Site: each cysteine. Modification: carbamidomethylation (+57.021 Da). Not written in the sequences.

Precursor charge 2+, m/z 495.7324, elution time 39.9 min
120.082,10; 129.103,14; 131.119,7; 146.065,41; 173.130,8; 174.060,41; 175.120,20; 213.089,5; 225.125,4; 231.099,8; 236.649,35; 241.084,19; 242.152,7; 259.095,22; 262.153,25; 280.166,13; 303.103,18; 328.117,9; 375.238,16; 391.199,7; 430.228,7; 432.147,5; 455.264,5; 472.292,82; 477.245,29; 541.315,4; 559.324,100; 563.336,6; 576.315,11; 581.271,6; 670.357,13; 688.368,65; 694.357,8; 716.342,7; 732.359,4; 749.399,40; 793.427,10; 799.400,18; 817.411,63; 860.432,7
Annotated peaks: y1 at 175.120, y2 at 262.153, y3 at 375.238, y4 at 472.292, y4++ at 236.649, y5 at 559.324, y5++ at 280.166, y6 at 688.368, y7 at 817.411, b1 at 174.060, b2 at 303.103, b3 at 432.147, y4-NH3 at 455.264, y5-H2O at 541.315, y6-H2O at 670.357, y7-H2O at 799.400, a1 at 146.065, int EE-CO at 231.099, int EE-H2O at 241.084, int EE at 259.095
Sequence: [+42.0106]-MEESPLSR [99%]
Mass error: +1.5 ppm
Explained intensity: 75%
From protein: Calcium-binding and coiled-coil domain-containing protein 1 (CALCOCO1, Q9P1Z2)
Position in protein: 1-8
Taxon: Homo sapiens
Neutral mass: 989.450 Da

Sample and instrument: Derived from Homo sapiens. The peptides come from proteins digested with trypsin. Fragmentation technique: HCD.